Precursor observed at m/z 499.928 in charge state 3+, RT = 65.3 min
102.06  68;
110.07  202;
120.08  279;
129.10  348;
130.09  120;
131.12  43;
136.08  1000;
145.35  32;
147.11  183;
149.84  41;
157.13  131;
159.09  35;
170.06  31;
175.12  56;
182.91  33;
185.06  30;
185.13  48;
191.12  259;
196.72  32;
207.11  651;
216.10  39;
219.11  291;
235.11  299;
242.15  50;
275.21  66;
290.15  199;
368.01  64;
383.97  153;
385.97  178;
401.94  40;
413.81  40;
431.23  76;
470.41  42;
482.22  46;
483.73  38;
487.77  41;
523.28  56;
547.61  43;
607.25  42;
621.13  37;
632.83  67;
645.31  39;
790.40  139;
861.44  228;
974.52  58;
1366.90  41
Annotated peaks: 147.11 -> y1; 275.21 -> y2; 790.40 -> y7; 861.44 -> y8; 431.23 -> y8++; 974.52 -> y9; 487.77 -> y9++; 523.28 -> y10++; 235.11 -> b2; 129.10 -> y1-H2O; 130.09 -> y1-NH3; 207.11 -> a2; 157.13 -> AL-CO internal; 185.13 -> AL internal; 191.12 -> AF-CO internal; 219.11 -> AF internal; 242.15 -> LAG internal; 290.15 -> AFA internal; 120.08 -> immonium F; 136.08 -> immonium Y
Peptide call: AYAFALAGNQDTKK - 99%
Formula: C67H104N18O21
Monoisotopic mass: 1496.7623 Da
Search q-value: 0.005
Species: Mus musculus
Precursor neutral mass: 1496.762 Da
Residues the ladder does not order: A1-Y2, A3-F4, G8-T12

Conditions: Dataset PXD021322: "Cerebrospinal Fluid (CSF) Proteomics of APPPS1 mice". The sample analysed here came from Mus musculus. The sample: material: cerebrospinal fluid; time: adult. Protease for the digest: trypsin. Setup: Q Exactive, HCD.